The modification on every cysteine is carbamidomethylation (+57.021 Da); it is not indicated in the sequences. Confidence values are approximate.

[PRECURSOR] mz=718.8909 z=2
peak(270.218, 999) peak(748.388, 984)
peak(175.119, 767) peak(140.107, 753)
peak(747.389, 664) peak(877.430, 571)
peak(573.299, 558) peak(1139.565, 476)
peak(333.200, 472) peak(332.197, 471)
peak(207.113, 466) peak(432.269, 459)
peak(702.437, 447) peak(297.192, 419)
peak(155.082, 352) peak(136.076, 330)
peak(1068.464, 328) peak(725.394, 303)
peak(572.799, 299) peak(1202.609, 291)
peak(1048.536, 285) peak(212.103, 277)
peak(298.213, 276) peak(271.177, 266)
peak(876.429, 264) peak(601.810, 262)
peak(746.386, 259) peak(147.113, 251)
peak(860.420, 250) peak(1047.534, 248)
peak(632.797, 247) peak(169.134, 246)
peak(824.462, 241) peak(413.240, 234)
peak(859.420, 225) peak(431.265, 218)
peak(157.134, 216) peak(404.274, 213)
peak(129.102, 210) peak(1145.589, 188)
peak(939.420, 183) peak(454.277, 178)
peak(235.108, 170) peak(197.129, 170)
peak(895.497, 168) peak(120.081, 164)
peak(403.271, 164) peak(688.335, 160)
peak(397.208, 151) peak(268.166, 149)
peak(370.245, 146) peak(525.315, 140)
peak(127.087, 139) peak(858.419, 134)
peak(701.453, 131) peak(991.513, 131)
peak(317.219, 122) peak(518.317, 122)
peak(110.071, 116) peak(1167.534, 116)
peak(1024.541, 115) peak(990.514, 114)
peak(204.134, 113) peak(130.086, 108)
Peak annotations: 147.113 y1 +K, 204.134 y2 +G, 317.219 y3 +L, 454.277 y4 +H, 525.315 y5 +A, 725.394 y7 +AE, 824.462 y8 +V, 895.497 y9 +A, 1024.541 y10 +E, 1139.565 y11 +D, 298.213 b2 +K(prop)L, 413.240 b3 +D, 129.102 y1-H2O, 130.086 y1-NH3, 157.134 a1, 270.218 a2, 110.071 immonium H
Top candidate: K(prop)LDEAVAEAHLGK
Assignment confidence: strong
Modified residues: propionylation on K1 | Formula: C63H105N17O21 | Cleavages seen: 10 of 12 | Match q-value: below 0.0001 | Taxon: Homo sapiens | Observed mass: 1435.767 Da | Order taken from the database: K1-L2, A7-E8

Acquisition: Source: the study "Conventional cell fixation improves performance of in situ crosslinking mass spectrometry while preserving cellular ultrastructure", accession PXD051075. Species in the dataset: Escherichia coli and Homo sapiens. Sample conditions: strain: A549; material: cells; treatment: no fixation; dose: 1 mM labeling reagent; time: 30 min labeling; medium: Ham's F-12K with 10% FBS. Protein cleavage by trypsin. Spectra were recorded on Orbitrap Eclipse using HCD fragmentation.